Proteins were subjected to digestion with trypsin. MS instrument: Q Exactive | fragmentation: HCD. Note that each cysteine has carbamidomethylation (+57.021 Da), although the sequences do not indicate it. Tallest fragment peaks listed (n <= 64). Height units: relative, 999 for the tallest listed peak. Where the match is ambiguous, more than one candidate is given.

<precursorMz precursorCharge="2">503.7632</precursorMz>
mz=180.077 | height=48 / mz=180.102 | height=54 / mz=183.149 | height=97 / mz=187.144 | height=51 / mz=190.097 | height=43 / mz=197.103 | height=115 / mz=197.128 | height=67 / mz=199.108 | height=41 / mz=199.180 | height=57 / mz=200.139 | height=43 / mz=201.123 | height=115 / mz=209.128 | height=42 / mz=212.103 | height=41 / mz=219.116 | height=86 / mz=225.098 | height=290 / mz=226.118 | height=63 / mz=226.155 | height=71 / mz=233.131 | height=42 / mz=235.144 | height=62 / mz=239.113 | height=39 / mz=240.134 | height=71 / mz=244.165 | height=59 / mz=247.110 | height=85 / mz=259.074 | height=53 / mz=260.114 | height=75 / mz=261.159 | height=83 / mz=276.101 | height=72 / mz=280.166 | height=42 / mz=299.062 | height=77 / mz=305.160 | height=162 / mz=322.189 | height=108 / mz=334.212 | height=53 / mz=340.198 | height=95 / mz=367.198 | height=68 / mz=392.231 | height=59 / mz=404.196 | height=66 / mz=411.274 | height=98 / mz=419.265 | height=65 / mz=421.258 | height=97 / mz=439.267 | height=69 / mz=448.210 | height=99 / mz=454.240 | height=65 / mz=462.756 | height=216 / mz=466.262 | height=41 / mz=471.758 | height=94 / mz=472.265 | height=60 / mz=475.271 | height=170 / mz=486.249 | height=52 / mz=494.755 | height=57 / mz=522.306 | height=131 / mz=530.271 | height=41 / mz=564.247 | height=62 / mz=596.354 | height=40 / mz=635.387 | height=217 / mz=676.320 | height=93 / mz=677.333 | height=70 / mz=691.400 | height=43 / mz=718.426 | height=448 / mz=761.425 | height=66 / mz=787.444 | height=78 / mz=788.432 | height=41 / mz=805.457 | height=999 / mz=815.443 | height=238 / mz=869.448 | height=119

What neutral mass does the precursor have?
In daltons, 1005.512, from (m/z − 1.00728) × 2.

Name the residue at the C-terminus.
Arginine (R).

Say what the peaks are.
805.457  y(7)-CH4SO
718.426  y(6)-CH4SO
225.098  b(2)
635.387  y(5)
305.160  y(2)-NH3
522.306  y(4)
869.448  y(7)
197.103  a(2)
322.189  y(2)
421.258  y(3)
494.755  parent-H2O 2+

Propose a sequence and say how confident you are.
HSM[+15.9949]LTVFR
Confidence: 0.99

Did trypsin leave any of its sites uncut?
Missed cleavages: none.

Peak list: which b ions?
b2.

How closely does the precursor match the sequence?
Using the theoretical m/z of 503.7606, one obtains an error of +5.2 ppm.